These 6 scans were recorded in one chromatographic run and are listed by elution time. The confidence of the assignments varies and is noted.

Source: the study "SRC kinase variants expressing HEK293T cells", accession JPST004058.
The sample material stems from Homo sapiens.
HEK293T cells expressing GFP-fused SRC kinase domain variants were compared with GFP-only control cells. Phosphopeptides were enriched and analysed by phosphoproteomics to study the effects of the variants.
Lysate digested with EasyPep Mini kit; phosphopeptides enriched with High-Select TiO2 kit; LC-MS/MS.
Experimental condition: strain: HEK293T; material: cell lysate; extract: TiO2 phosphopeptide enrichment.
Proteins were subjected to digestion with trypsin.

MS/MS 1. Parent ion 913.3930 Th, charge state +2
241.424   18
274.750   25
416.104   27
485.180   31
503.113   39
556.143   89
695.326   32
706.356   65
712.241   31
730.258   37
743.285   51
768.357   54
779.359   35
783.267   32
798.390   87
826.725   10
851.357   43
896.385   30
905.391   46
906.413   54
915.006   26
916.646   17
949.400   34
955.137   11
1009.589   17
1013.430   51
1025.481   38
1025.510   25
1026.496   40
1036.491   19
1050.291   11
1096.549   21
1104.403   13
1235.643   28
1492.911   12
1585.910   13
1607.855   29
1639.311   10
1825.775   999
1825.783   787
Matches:
- GY[Phospho]DSAGVAIDGNNHEVK | 0.60
Ion assignments:
m/z 503.11: b4
m/z 556.14: b5-H2O
m/z 712.24: b7-H2O
m/z 730.26: b7
m/z 783.27: b8-H2O
m/z 1025.51: y9
m/z 1096.55: y10
m/z 1825.78: p

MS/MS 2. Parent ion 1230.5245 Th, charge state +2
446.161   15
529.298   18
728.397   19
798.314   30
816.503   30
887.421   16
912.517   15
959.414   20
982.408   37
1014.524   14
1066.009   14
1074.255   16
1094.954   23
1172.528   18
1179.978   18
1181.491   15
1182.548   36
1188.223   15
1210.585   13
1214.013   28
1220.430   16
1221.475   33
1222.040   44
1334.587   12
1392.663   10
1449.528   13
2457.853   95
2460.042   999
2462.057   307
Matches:
- ALSSAVQAS[Phospho]PTSPGGSPSS[Phospho]PSSGQR | 0.25
- ALSSAVQASPTS[Phospho]PGGSPSS[Phospho]PSSGQR | 0.25
- ALSSAVQAS[Phospho]PTSPGGSPSSPSS[Phospho]GQR | 0.10
- ALSSAVQAS[Phospho]PTSPGGSPSSPS[Phospho]SGQR | 0.10
The fragments leave the site open.
Ion assignments (first sequence):
m/z 529.30: b6
m/z 728.40: b8
m/z 798.31: y7
m/z 982.41: y9
m/z 1094.95: y22^2+
m/z 1182.55: y13-H3PO4
m/z 1334.59: b14
m/z 2460.04: p

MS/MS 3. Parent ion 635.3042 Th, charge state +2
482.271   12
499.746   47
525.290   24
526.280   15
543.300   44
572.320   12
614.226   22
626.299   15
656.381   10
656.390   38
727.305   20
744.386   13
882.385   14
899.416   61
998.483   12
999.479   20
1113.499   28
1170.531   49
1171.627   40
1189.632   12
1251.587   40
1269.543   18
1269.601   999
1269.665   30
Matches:
- VGDVY[Phospho]IPRDR | 0.99
Bond coverage: 6 of 9
Ion assignments:
m/z 482.27: int IPRD
m/z 499.75: y7^2+
m/z 525.29: y4-H2O
m/z 526.28: y4-NH3
m/z 543.30: y4
m/z 614.23: b5
m/z 626.30: p-H2O^2+
m/z 656.38: y5
m/z 727.31: b6
m/z 882.39: y6-NH3
m/z 899.42: y6
m/z 998.48: y7
m/z 1113.50: y8
m/z 1170.53: y9
m/z 1269.60: p

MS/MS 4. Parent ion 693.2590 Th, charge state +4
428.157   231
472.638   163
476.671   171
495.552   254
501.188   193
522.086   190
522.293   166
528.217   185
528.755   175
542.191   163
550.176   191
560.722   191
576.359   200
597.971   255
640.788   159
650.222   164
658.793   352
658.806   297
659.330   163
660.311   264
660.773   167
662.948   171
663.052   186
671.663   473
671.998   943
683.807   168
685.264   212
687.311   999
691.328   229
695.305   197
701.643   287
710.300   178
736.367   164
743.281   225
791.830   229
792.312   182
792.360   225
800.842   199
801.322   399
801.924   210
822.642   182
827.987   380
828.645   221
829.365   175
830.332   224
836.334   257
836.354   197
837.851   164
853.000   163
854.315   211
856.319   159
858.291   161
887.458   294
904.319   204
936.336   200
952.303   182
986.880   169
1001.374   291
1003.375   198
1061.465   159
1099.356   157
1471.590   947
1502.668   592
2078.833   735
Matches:
- DGDEKT[Phospho]DEEAEGPYS[Phospho]DNEMLTHK | 0.35
- DGDEKT[Phospho]DEEAEGPYSDNEMLT[Phospho]HK | 0.20
The fragments leave the site open.
Ion assignments (first sequence):
m/z 501.19: b9-H3PO4^2+
m/z 550.18: b9^2+
m/z 650.22: b11^2+
m/z 658.81: y11-H3PO4^2+
m/z 687.31: y12-H3PO4^2+
m/z 743.28: b7-H3PO4
m/z 791.83: y13-H2O^2+
m/z 792.31: y13-NH3^2+
m/z 836.33: y14^2+
m/z 952.30: b8-H2O
m/z 1001.37: b9-H3PO4
m/z 1099.36: b9
m/z 1471.59: y12
m/z 1502.67: y13-H3PO4

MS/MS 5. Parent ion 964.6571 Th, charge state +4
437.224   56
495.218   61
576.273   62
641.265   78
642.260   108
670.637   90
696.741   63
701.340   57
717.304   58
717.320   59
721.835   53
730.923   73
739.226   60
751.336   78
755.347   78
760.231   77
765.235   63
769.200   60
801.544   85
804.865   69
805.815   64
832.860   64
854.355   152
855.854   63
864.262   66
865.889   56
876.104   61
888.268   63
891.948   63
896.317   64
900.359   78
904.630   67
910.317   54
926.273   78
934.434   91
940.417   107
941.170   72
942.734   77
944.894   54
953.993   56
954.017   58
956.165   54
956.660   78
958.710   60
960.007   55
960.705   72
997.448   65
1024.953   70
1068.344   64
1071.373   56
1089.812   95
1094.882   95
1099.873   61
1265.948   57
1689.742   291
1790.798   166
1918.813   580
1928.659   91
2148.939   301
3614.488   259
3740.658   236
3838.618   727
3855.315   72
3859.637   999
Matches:
- QISY[Phospho]NYSDLDQSNVTEETPEGEEHHPVADTENK | 0.30
- QISYNY[Phospho]SDLDQSNVTEETPEGEEHHPVADTENK | 0.20
The fragments leave the site open.
Ion assignments (first sequence):
m/z 437.22: y8^2+
m/z 1918.81: y17
m/z 2148.94: y19
m/z 3614.49: y31

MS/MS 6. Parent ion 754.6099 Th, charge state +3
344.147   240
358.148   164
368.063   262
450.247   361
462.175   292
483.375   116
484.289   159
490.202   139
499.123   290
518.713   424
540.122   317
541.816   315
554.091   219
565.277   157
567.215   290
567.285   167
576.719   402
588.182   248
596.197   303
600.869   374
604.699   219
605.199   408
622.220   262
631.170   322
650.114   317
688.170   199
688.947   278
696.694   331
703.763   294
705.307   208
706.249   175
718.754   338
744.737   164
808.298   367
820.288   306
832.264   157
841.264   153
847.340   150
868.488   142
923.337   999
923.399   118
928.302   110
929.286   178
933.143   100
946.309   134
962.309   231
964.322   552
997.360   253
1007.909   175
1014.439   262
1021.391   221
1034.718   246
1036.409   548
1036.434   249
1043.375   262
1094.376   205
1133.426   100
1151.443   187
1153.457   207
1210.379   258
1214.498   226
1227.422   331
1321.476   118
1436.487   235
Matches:
- SAAEMY[Phospho]GSSFDLDY[Phospho]DFQR | 0.70
- SAAEMYGS[Phospho]SFDLDY[Phospho]DFQR | 0.10
- SAAEMYGSS[Phospho]FDLDY[Phospho]DFQR | 0.05
The fragments leave the site open.
Ion assignments (first sequence):
m/z 344.15: int DLD
m/z 450.25: y3
m/z 462.18: y6^2+
m/z 490.20: b5
m/z 518.71: y7^2+
m/z 565.28: y4
m/z 567.22: y8-H2O^2+
m/z 808.30: y5
m/z 923.34: y6
m/z 946.31: b9-H2O
m/z 964.32: b9
m/z 1036.41: y7
m/z 1043.38: y16-H2O^2+
m/z 1133.43: y8-H2O
m/z 1151.44: y8
m/z 1321.48: b12-H2O
m/z 1436.49: b13-H2O